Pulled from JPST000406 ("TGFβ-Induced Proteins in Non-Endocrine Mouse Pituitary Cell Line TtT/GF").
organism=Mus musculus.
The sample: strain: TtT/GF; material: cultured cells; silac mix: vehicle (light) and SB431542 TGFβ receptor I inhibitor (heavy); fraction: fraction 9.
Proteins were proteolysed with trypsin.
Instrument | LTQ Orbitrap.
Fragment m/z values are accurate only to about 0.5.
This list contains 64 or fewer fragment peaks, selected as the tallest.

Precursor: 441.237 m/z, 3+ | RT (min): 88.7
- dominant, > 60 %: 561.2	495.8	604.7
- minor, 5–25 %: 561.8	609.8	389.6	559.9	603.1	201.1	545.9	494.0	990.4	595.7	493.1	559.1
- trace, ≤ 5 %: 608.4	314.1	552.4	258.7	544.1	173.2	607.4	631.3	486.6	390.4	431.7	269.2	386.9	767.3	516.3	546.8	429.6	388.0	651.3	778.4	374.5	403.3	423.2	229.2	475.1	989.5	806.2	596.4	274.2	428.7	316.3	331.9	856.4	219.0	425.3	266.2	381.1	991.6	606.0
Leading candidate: ISMPDFDLHLK[Label:13C(6)]
P(correct): 99%
Modifications: a heavy SILAC label on K11
Molecular formula: C54[13C]6H94N14O17S
Calculated monoisotopic mass: 1320.6843 Da
Share of listed intensity explained: 68%
Backbone bonds with an ion: 6 of 10
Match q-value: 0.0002
From protein: AHNAK nucleoprotein (Ahnak, E9Q616)
Protein's organism: Mus musculus
Observed mass: 1320.689 Da
Residues whose order the peaks leave open: P4-D5, L8-K11
Peaks accounted for:
516.3  y4
258.7  y4^2
631.3  y5
389.6  y6^2
990.4  y8
495.8  y8^2
561.2  y9^2
604.7  y10^2
201.1  b2
544.1  b5
486.6  y8-H2O^2
552.4  y9-H2O^2
314.1  b3-H2O
991.6  y8+i